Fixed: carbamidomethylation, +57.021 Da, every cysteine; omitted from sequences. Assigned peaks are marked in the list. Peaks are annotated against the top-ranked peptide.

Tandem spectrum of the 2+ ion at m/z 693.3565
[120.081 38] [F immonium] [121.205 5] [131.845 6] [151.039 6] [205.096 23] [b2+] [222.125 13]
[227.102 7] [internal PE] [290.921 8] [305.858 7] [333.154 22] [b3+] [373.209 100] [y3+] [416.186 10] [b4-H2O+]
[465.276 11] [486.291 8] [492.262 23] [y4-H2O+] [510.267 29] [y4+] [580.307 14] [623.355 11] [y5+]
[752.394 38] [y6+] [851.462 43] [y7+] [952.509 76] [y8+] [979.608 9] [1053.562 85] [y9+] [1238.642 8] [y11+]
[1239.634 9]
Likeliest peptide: FGQTTVEIHPEK
Estimated probability: 0.99
Could also be: n/a
Mods: none; Calculated mass: 1384.6987 Da; Precursor error: -0.2 ppm; Backbone bonds with an ion: 9 of 11; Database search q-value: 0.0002; Residues the ladder does not order: P10-K12

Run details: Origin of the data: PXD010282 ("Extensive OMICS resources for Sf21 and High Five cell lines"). Species in the dataset: Spodoptera frugiperda and Trichoplusia ni. Conditions of this sample: strain: High Five; material: cells; extract: tryptic peptides, high pH reversed-phase prefractionated; method: MaxQuant Andromeda peak list, HCD FTMS. Cleaved with trypsin. Multiply charged fragments may be listed at their singly charged m/z, since the data were charge-deconvoluted.